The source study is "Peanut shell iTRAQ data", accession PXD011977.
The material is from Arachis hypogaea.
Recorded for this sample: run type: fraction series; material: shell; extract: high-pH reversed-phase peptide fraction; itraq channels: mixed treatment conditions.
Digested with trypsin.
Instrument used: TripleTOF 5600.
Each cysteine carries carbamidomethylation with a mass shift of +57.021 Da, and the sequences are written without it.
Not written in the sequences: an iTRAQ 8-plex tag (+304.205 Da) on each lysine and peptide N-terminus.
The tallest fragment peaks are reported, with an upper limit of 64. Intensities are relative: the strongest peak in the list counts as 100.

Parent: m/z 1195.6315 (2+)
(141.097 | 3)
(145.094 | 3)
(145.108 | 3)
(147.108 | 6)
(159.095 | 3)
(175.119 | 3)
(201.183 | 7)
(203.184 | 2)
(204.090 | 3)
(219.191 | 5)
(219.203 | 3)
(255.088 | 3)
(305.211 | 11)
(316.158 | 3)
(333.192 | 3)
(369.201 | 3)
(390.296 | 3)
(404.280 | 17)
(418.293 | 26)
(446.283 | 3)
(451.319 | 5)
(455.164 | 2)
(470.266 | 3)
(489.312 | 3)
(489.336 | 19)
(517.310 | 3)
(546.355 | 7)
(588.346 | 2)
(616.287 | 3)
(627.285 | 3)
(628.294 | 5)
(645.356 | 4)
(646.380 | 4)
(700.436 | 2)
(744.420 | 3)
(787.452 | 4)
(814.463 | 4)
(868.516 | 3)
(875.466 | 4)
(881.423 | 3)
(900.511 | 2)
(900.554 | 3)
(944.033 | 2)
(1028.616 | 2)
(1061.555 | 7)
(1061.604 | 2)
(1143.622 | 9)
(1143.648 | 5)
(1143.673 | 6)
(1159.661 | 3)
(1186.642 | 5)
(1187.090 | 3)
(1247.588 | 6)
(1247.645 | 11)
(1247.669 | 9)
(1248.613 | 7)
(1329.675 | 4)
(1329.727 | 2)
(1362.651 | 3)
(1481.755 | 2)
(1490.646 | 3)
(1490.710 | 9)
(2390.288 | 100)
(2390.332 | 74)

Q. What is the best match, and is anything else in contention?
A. LAGPGSLGADGEWMVGAAIGTR (0.99)

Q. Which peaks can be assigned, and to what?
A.
y1	175.119
whole tag	305.211
y3-NH3	316.158
y3	333.192
a1	390.296
b1	418.293
b2	489.336
y5	517.310
b3	546.355
y6	588.346
y7	645.356
b5	700.436
b6	787.452
y9	875.466
b7	900.554
b9	1028.616
y10	1061.555
b10	1143.622
prec-H2O^2	1186.642
prec-NH3^2	1187.090
y12	1247.645
b12	1329.675
y13	1362.651
y15	1490.710

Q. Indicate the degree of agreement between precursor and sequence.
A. The error is +4.9 ppm relative to the theoretical m/z of 1195.6256.